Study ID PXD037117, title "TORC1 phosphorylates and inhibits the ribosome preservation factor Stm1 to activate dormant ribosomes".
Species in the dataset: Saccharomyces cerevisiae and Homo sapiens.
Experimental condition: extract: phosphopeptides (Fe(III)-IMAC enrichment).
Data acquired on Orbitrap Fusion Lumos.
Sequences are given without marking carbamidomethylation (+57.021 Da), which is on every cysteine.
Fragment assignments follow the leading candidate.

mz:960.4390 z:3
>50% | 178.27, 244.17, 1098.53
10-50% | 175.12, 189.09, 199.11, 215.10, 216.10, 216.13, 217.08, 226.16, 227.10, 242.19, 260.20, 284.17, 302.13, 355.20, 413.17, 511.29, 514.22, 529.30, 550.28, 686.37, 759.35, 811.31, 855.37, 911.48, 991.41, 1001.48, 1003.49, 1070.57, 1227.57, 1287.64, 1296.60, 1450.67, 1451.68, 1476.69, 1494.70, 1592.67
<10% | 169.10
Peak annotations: none
Putative IDs: no reliable match
Neutral mass: 2878.295 Da